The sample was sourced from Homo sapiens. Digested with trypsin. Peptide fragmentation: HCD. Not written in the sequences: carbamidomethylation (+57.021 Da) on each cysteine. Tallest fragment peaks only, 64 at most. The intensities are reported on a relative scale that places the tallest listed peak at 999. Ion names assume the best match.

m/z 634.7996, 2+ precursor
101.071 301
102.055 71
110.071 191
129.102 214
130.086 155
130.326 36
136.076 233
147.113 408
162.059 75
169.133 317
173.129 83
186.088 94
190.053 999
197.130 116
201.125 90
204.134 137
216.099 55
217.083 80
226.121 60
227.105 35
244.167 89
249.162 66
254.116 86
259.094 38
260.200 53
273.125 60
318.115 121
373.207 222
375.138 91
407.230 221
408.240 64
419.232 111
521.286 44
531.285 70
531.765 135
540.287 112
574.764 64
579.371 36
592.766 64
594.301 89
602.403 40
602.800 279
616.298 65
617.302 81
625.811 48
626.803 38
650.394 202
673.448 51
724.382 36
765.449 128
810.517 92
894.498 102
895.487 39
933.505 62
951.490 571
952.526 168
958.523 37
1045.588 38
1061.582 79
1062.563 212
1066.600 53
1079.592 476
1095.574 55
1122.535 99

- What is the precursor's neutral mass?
  1267.585 Da, from (m/z − 1.00728) × 2.

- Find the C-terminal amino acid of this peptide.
  K (lysine).

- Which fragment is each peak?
  190.053 [b1]; 951.490 [y8]; 147.113 [y1]; 101.071 [immonium Q]; 136.076 [immonium Y]; 129.102 [y1-H2O]; 650.394 [y5]; 130.086 [y1-NH3]; 531.765 [y9-NH3++]; 318.115 [b2]; 540.287 [y9++]; 375.138 [b3]; 254.116 [b2-CH4SO]; 162.059 [a1]; 102.055 [immonium E]; 531.285 [y9-H2O++]; 933.505 [y8-H2O]; 260.200 [y2]; 625.811 [parent-H2O++]; 579.371 [y4]

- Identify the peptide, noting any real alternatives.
    [Acetyl]-M[Oxidation]QGEDARYLK	0.99

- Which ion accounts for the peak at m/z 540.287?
  m/z 540.287 corresponds to y9++, i.e. the last 9 residues (QGEDARYLK), charge 2+.

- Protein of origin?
  Kinesin-associated protein 3 (KIFAP3, Q92845), residues 1 to 10.

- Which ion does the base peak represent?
  m/z 190.053 is identified as b1, representing the first residue (M), charge 1+.